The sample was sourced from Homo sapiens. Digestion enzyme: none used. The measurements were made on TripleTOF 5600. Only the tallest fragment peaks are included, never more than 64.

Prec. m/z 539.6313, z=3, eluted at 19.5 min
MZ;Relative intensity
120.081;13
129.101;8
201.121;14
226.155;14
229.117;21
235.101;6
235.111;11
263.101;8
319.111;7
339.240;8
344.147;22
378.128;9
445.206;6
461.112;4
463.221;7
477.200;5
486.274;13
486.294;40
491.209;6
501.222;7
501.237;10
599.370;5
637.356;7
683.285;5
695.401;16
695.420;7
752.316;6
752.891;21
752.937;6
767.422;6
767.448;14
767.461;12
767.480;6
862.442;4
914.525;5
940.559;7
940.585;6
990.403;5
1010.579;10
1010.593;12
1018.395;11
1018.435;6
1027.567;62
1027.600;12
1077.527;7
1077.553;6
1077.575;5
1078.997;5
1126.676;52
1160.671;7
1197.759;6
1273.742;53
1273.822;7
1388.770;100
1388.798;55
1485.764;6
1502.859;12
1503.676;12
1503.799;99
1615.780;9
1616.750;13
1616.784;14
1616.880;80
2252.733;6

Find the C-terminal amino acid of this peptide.
Leucine or isoleucine, symbol L/I.

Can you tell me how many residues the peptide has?
Peptide length = 15 residues.

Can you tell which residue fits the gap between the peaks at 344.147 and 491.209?
The gap amounts to 147.062; the matching residue is phenylalanine (F) at residue mass 147.068.

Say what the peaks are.
940.559 -> y9; 1027.600 -> y10; 1126.676 -> y11; 1273.742 -> y12; 1388.770 -> y13; 1503.799 -> y14; 229.117 -> b2; 344.147 -> b3; 491.209 -> b4; 1485.764 -> b14; 767.448 -> y7-NH3; 1010.579 -> y10-NH3; 201.121 -> a2; 463.221 -> a4; 1616.880 -> precursor; 263.101 -> internal DF; 378.128 -> internal DDF; 477.200 -> internal DDFV; 120.081 -> Imm-F

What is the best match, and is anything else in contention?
{"IDDFVSGVPRAARTL": "confident"}